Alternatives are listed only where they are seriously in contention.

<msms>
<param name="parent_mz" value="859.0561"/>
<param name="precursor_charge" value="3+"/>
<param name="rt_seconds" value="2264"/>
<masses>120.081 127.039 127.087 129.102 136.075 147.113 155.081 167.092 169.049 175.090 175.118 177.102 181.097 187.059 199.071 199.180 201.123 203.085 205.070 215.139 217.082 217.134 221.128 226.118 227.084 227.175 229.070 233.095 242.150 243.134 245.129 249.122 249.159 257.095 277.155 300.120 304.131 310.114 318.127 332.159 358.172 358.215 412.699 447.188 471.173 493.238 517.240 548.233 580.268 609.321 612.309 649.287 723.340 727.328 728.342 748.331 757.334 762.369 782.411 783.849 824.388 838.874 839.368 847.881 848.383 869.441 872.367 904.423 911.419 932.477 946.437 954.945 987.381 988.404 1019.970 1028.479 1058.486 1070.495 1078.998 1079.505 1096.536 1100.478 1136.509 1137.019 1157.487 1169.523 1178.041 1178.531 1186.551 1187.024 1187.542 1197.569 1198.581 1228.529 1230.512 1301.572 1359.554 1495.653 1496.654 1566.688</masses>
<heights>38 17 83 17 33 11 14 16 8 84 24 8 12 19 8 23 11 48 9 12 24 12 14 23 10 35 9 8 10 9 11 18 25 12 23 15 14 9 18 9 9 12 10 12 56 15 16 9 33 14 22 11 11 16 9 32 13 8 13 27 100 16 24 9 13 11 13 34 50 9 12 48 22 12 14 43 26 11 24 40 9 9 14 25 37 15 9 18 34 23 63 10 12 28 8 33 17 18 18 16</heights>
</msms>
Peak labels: y1 = 175.118, y5 = 493.238, y6 = 580.268, y7 = 727.328, y8 = 824.388, y8^2+ = 412.699, y9 = 911.419, y10 = 1058.486, y11 = 1186.551, y12 = 1301.572, y13 = 1495.653, y13^2+ = 748.331, y14 = 1566.688, y14^2+ = 783.849, y15^2+ = 847.881, y16^2+ = 904.423, y17^2+ = 954.945, y18^2+ = 1028.479, y19^2+ = 1078.998, y20^2+ = 1136.509, y21^2+ = 1187.024, b2 = 203.085, b3 = 304.131, y11-NH3 = 1169.523, y15-H2O^2+ = 838.874, y15-NH3^2+ = 839.368, y17-NH3^2+ = 946.437, y18-NH3^2+ = 1019.970, y19-NH3^2+ = 1070.495, y21-H2O^2+ = 1178.041, y21-NH3^2+ = 1178.531, a2 = 175.090, internal-TD-H2O = 199.071, internal-TL = 215.139, internal-TD = 217.082, internal-PF-CO = 217.134, internal-TF-CO = 221.128, internal-MT = 233.095, internal-LQ = 242.150, internal-PF = 245.129, internal-TF = 249.122, internal-TDT-H2O = 300.120, internal-H(cam)D = 310.114, internal-TDT = 318.127, internal-FSP = 332.159, imm. F = 120.081, y15^2+ M+1 = 848.383, y19^2+ M+1 = 1079.505, y20^2+ M+1 = 1137.019, y13 M+1 = 1496.654
Peptide call: AMTDTFTLQAH(cam)DQFSPFSSSSGR - 0.90
Mass error: +0.8 ppm
Intensity explained: 57%
Protein match: Methylcrotonoyl-CoA carboxylase subunit alpha, mitochondrial (MCCC1, Q96RQ3)
Residues: 521-543
Organism: Homo sapiens
Observed mass: 2574.146 Da
Order not shown by the fragments: A1-M2, S19-G22

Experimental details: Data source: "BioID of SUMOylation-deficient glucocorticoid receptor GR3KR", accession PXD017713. Origin (species): Homo sapiens. Experimental condition: strain: Flp-In 293 T-REx; material: cells; genotype: BirA*-GR3KR SUMOylation-deficient glucocorticoid receptor (K277,293,703R), tetracycline-inducible; treatment: vehicle (ethanol); time: 6 h; extract: Strep-Tactin biotin pull-down. Proteolysis: trypsin. Acquisition details: instrument LTQ Orbitrap Elite, fragmentation HCD.